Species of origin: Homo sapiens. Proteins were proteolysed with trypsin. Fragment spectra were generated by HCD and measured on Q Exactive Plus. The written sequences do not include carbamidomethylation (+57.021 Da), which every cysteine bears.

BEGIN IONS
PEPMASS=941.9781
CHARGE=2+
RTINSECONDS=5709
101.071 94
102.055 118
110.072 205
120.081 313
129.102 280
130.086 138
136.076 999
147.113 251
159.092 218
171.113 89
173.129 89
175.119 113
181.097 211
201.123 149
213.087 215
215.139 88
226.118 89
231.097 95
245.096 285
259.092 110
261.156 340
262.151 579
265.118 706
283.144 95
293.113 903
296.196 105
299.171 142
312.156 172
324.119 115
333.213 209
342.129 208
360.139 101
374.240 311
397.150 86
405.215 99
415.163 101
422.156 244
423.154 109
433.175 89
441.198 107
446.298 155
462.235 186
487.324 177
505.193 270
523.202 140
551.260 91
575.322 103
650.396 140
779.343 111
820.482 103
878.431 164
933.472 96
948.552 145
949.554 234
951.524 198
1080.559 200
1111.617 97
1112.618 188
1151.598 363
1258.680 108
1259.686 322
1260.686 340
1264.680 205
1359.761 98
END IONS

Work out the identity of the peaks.
147.113 y1; 333.213 y3; 446.298 y4; 820.482 y8; 951.524 y9; 1080.559 y10; 1151.598 y11; 1264.680 y12; 245.096 b2; 433.175 b4; 129.102 y1-H2O; 130.086 y1-NH3; 181.097 b2-CH4SO; 415.163 b4-H2O; 102.055 imm. E; 159.092 imm. W

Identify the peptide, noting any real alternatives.
#1 M[+15.9949]PTSWLAEMTSSVISVK, very likely, 90%